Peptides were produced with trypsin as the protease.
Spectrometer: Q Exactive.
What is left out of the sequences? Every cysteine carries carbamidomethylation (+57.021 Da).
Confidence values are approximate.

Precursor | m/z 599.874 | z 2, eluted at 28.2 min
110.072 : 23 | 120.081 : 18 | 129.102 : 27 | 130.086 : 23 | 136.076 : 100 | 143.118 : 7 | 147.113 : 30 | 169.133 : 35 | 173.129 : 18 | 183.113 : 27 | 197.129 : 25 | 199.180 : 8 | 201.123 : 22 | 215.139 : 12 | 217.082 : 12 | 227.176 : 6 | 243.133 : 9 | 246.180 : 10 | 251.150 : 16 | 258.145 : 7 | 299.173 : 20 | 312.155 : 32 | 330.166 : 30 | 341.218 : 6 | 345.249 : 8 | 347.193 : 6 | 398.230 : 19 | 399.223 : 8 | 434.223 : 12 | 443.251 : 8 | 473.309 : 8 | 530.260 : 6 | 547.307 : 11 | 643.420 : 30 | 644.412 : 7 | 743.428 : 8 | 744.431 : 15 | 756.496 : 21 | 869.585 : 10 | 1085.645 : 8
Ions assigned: 147.113 y1 +K, 246.180 y2 +V, 345.249 y3 +V, 473.309 y4 +Q, 643.420 y6 +GL, 756.496 y7 +L, 869.585 y8 +L, 1085.645 y10 +SE, 201.123 b2 +LS, 330.166 b3 +E, 443.251 b4 +L, 129.102 y1-H2O, 130.086 y1-NH3, 183.113 b2-H2O, 312.155 b3-H2O, 173.129 a2, 199.180 internal-LL-CO, 215.139 internal-EL-CO, 217.082 internal-SE, 227.176 internal-LL, 243.133 internal-EL, 299.173 internal-GLQ, 341.218 internal-LQV
Best hit: LSELLGLQVVK (prob. 0.99)
Theoretical neutral mass: 1197.7333 Da; Bonds covered: 9 of 10
Looks chimeric with: IHFMLSSYAPVISAEK (3+), giving 251.150 b2, 347.193 y3, 434.223 y4, 547.307 y5, 743.428 y7